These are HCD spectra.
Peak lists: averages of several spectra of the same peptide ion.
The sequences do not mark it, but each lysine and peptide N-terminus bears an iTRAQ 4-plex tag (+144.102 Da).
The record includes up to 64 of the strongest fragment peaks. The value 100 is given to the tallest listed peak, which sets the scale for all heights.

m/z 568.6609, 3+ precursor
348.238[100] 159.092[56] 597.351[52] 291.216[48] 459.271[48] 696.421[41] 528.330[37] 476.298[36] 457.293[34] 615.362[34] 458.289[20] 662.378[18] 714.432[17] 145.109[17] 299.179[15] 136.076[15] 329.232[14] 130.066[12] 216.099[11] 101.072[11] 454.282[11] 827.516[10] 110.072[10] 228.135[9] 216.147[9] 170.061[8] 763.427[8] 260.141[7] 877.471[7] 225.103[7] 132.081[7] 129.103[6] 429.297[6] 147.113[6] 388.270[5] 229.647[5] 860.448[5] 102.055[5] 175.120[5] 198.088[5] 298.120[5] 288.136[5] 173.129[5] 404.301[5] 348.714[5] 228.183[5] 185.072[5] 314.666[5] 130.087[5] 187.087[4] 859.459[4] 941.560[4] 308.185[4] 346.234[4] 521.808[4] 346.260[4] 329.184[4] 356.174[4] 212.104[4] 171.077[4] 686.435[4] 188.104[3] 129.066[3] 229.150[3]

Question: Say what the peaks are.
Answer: y2 at 348.238; imm(W) at 159.092; b5-H2O at 597.351; y1 at 291.216; y3-NH3 at 459.271; b6-H2O at 696.421; b4 at 528.330; y3 at 476.298; b3 at 457.293; b5 at 615.362; y3-H2O at 458.289; y4 at 662.378; b6 at 714.432; tag ion at 145.109; b2 at 329.232; int NT at 216.099; imm(Q) at 101.072; b7 at 827.516; int LN at 228.135; b1 at 216.147; y5 at 763.427; int TW-CO at 260.141; y6 at 877.471; a3 at 429.297; y6-NH3 at 860.448; int NT-H2O at 198.088; int TW at 288.136; y6-H2O at 859.459; b8 at 941.560; int LNT at 329.184; a6 at 686.435; int NT-CO at 188.104

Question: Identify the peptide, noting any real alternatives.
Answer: ALQASVLNTWQGK
Reliability: 99%
Other possibilities: none

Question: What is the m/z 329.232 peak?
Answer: Peak m/z 329.232 -> b2: the first 2 residues (AL), charge 1+.

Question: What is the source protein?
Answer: Fructose-bisphosphate aldolase (FBPA, Q7KQL9), residues 311 to 323.

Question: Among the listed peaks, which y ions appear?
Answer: y1, y2, y3, y4, y5 and y6.

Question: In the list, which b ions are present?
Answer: b1, b2, b3, b4, b5, b6, b7 and b8.